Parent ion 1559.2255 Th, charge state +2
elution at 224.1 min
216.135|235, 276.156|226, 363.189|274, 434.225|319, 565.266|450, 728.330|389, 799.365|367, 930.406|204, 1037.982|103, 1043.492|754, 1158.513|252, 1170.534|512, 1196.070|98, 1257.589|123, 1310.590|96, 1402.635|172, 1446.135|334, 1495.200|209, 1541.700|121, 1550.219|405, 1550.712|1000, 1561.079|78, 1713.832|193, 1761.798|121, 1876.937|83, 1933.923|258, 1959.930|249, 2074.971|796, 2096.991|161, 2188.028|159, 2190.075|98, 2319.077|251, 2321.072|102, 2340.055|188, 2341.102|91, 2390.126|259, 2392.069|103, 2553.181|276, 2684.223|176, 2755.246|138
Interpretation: LISWYDNEYGYSNRVVDLMAYMASKE
Assignment confidence: 0.99
Modified residues: none | Calculated mass: 3116.4260 Da | Precursor error: +3.4 ppm | Bonds covered: 17 of 25 | Measured neutral mass: 3116.436 Da | Order not fixed by the main ion series: W4-D6, N7-E8, G10-Y11, S12-R14, K25-E26
Peak labels: 216.135 = int SK | 276.156 = y(2)+ | 363.189 = y(3)+ | 434.225 = y(4)+ | 565.266 = y(5)+ | 728.330 = y(6)+ | 799.365 = y(7)+ | 930.406 = y(8)+ | 1037.982 = b(17)++ | 1043.492 = y(9)+ | 1158.513 = y(10)+ | 1170.534 = y(20)++ | 1257.589 = y(11)+ | 1402.635 = y(23)++ | 1446.135 = y(24)++ | 1550.219 = precursor-H2O++ | 1550.712 = precursor-NH3++ | 1713.832 = y(15)+ | 1761.798 = b(14)+ | 1933.923 = y(17)+ | 1959.930 = b(16)+ | 2074.971 = b(17)+ | 2096.991 = y(18)+ | 2188.028 = b(18)+ | 2319.077 = b(19)+ | 2340.055 = y(20)+ | 2390.126 = b(20)+ | 2553.181 = b(21)+ | 2684.223 = b(22)+ | 2755.246 = b(23)+

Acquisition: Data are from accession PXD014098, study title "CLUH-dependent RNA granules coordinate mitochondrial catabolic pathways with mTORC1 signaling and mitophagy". In terms of species, the sample is from Mus musculus. Experimental condition: material: primary hepatocytes; genotype: liver-specific Cluh knockout. Digestion protease: trypsin. Measured on Q Exactive (HCD).